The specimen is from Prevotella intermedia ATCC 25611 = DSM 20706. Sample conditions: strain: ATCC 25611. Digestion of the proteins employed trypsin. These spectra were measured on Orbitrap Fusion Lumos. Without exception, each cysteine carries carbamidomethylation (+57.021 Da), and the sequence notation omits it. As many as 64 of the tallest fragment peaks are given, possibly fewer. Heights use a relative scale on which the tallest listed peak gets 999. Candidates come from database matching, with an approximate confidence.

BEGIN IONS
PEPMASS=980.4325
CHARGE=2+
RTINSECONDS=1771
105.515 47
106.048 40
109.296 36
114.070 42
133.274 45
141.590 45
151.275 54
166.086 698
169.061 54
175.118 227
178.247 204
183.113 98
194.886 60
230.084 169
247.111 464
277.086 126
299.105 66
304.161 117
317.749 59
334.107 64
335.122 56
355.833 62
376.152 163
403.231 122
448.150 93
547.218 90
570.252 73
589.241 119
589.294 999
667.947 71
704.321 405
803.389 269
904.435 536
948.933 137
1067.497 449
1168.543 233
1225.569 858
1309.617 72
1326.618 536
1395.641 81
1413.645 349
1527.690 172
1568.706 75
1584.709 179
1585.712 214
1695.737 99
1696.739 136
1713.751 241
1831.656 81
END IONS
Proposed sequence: VM(+15.99)EGNSTGTYTVDGEVER [99%]
Modifications: oxidation on M2; Formula: C79H126N22O34S; Measured neutral mass: 1958.850 Da; Order not shown by the fragments: V1-M2, G14-E15
Interpreted peaks: [(175.118, "y1"), (304.161, "y2"), (403.231, "y3"), (589.294, "y5"), (704.321, "y6"), (803.389, "y7"), (904.435, "y8"), (1067.497, "y9"), (1168.543, "y10"), (1225.569, "y11"), (1326.618, "y12"), (1413.645, "y13"), (1527.690, "y14"), (1584.709, "y15"), (1713.751, "y16"), (247.111, "b2"), (376.152, "b3"), (547.218, "b5"), (1395.641, "y13-H2O"), (1695.737, "y16-H2O"), (1696.739, "y16-NH3"), (183.113, "b2-CH4SO"), (570.252, "b6-CH4SO"), (277.086, "internal M(+15.99)E"), (334.107, "internal M(+15.99)EG"), (448.150, "internal M(+15.99)EGN"), (1585.712, "y15 iso1")]